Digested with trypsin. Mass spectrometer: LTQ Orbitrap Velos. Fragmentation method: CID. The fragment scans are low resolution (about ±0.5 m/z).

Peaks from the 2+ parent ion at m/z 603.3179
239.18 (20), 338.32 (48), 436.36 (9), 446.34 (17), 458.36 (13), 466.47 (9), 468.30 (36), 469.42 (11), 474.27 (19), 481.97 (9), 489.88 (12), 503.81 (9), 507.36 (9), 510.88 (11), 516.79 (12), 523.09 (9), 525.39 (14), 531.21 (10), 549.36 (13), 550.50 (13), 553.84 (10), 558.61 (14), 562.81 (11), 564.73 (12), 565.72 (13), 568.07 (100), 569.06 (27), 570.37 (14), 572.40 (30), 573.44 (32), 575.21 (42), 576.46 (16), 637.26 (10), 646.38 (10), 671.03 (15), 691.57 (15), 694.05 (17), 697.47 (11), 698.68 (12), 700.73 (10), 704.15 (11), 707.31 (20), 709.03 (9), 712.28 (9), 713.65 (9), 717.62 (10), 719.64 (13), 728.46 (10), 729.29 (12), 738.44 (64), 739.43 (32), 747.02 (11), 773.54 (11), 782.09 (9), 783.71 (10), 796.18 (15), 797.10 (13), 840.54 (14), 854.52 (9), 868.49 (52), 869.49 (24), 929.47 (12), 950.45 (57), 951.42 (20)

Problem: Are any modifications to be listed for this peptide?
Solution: Nope.

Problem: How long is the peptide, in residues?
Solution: 10 residues in total.

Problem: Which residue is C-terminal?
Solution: Arginine (R).

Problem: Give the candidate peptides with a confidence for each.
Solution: {"VRPDTLGEYR": "99%"}

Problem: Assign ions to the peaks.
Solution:
  239.18 b2-NH3
  338.32 y2
  468.30 b4
  469.42 b4 13C
  553.84 y9^2
  637.26 y5
  738.44 y6
  868.49 b8
  869.49 b8 13C
  950.45 y8
  951.42 y8 13C

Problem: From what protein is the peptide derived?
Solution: Interference hedgehog (ihog, Q9VM64), residues 122 to 131.

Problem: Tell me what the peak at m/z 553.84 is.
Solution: The ion y9^2 gives the peak at m/z 553.84; it corresponds to the last 9 residues (RPDTLGEYR), charge 2+.